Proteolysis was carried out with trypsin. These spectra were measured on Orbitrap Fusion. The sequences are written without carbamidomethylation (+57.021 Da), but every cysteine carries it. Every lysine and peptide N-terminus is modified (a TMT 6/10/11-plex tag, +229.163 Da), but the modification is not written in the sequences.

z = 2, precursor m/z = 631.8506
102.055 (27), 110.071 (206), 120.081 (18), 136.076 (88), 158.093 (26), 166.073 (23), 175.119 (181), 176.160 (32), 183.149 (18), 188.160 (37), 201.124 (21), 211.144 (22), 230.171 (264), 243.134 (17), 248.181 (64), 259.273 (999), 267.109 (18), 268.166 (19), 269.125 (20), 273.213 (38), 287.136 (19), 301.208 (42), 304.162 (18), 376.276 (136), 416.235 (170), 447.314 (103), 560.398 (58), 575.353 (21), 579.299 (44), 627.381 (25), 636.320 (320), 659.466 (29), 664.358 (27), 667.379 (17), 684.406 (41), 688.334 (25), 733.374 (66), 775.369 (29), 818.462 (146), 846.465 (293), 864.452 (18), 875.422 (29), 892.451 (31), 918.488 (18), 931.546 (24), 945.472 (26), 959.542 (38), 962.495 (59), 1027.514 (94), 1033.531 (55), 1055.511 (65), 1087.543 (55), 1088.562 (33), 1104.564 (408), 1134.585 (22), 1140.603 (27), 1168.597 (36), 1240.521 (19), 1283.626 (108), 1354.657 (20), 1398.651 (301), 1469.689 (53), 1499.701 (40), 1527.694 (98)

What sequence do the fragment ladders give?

The neutral mass of the precursor (m/z 631.8506, 2+) is 1261.687 Da.

Reading the y ions from the C-terminus, with water plus a proton (19.018) as the start:
y1 175.119: +156.101 = R
y2 304.162: +129.043 = E
y? 627.381: +323.219 = an unassigned stretch
y? 684.406: +57.025 = G
y? 962.495: +278.089 = a gap (could be D + Y, or F + M, or M + M(+15.99), in either order)
Step from the final y ion to the whole peptide (MH+): 300.20 = A with the terminal +229.16

For the b series, read from the N-terminus and start from a proton (1.007):
b1 301.208: +300.201 = A with the terminal +229.16
b2 416.235: +115.027 = D
b3 579.299: +163.064 = Y
b4 636.320: +57.021 = G
b5 733.374: +97.054 = P
b6 846.465: +113.091 = L/I
b7 959.542: +113.077 = L/I
Gap from the last b ion to MH+ - H2O: 285.14 = a gap (could be E + R, or V + W, in either order)

Matched peptide: ADYGPLIER. Calculated mass: 1261.687 Da. The mass differences alone cannot distinguish L from I.

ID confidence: 99%
Peak assignments: 102.055 is immonium E | 136.076 is immonium Y | 158.093 is y1-NH3 | 175.119 is y1 | 230.171 is intact tag | 268.166 is GPL internal | 273.213 is a1 | 287.136 is y2-NH3 | 301.208 is b1 | 304.162 is y2 | 416.235 is b2 | 579.299 is b3 | 627.381 is y5 | 636.320 is b4 | 667.379 is y6-NH3 | 684.406 is y6 | 733.374 is b5 | 818.462 is a6 | 846.465 is b6 | 931.546 is a7 | 945.472 is y8-NH3 | 959.542 is b7 | 962.495 is y8